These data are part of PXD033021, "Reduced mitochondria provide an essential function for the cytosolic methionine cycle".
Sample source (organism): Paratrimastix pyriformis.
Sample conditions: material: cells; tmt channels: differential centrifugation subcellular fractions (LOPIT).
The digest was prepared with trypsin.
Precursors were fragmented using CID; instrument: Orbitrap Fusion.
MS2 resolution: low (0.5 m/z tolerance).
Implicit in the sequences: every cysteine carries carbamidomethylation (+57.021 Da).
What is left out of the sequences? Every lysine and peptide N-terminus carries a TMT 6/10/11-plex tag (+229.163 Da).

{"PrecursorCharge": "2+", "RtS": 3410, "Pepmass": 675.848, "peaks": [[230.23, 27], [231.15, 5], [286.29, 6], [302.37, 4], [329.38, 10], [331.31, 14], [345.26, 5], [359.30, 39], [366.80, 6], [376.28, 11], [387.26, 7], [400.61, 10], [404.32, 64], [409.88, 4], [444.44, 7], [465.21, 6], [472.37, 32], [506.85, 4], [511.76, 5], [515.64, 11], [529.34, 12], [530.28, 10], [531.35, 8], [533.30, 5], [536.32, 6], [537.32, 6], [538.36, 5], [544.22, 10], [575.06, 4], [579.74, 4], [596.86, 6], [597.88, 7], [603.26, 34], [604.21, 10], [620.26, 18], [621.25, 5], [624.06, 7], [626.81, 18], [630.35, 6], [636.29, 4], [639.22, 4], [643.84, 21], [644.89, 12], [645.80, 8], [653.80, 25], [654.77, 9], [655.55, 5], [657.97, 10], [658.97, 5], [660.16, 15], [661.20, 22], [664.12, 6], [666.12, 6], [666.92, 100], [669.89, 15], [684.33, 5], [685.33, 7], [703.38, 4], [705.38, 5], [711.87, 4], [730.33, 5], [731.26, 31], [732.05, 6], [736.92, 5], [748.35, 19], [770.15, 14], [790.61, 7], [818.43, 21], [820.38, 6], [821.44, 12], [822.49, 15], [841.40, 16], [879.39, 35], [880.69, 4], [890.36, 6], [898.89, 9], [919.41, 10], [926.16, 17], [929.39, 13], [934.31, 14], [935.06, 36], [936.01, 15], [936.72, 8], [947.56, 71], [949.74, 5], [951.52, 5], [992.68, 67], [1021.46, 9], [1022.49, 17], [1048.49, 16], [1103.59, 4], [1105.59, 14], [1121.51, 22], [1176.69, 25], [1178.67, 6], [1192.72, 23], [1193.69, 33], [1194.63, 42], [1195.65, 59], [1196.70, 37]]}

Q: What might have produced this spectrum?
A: ELMQSETGAR, 0.99

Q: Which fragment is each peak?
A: precursor-H2O^2 666.92, b6 947.56, y9 992.68, y4 404.32, b1 359.30, y8 879.39, b3 603.26, b2 472.37, b4 731.26, b9 1176.69, b5 818.43, y7 748.35, y6 620.26, b7 1048.49, a1 331.31, b8 1105.59, b6-H2O 929.39, b3 iso1 604.21, y4-NH3 387.26, a2 444.44, y7-H2O 730.33, y5 533.30, y6 iso1 621.25, a4 703.38

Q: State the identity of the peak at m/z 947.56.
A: Ion b6 is the peak at m/z 947.56: the first 6 residues (ELMQSE), charge 1+.

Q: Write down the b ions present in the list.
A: b1, b2, b3, b4, b5, b6, b7, b8 and b9.